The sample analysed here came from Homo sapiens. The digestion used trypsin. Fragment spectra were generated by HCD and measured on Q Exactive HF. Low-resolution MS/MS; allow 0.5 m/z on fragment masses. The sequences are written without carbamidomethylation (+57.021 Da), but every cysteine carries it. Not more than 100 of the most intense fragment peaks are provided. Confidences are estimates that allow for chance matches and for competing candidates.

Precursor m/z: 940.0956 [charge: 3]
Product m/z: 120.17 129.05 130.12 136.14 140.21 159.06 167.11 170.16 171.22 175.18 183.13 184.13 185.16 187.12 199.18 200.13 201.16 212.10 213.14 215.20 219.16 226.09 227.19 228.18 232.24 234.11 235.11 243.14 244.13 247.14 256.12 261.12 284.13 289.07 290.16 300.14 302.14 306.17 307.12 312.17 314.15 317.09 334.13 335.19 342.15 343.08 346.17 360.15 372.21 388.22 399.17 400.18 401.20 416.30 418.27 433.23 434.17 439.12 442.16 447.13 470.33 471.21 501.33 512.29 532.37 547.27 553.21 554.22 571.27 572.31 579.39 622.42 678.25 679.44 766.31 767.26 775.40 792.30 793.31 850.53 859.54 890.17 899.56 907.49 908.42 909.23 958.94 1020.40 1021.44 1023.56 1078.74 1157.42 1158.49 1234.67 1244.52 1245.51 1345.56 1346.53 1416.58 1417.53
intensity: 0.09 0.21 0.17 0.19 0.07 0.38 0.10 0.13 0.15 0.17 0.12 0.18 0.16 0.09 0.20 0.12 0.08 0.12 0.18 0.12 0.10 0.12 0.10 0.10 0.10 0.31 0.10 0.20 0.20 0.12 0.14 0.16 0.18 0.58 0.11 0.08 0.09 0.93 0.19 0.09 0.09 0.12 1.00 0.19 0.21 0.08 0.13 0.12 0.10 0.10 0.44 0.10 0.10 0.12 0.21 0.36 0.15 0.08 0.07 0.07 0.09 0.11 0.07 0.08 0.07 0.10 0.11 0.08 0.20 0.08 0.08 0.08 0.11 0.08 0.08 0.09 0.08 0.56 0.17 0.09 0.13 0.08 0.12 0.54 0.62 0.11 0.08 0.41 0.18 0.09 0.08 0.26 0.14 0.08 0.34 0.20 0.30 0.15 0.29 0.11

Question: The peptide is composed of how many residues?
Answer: Peptide length = 23 residues.

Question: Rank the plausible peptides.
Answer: WFVVLEETPWDATSHIDNMENER (99%)

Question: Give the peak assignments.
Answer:
* 334.13 = b2
* 306.17 = a2
* 792.30 = y6
* 907.49 = y7
* 1020.40 = y8
* 159.06 = imm(W)
* 433.23 = b3
* 1244.52 = y10
* 1345.56 = y11
* 1416.58 = y12
* 1157.42 = y9
* 418.27 = y3
* 1245.51 = y10+i
* 1021.44 = y8+i
* 793.31 = y6+i
* 175.18 = y1
* 1346.53 = y11+i
* 1158.49 = y9+i
* 859.54 = y14²⁺
* 1417.53 = y12+i
* 678.25 = y5
* 547.27 = y4
* 401.20 = y3-NH3
* 120.17 = imm(F)
* 766.31 = y13²⁺
* 579.39 = y9²⁺
* 775.40 = y6-NH3
* 532.37 = b4

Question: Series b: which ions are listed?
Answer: b2, b3 and b4.

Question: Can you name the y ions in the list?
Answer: y1, y3, y4, y5, y6, y7, y8, y9, y10, y11, y12, y13 and y14.

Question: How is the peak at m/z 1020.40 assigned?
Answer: The signal at m/z 1020.40 corresponds to y8, namely the last 8 residues (IDNMENER), charge 1+.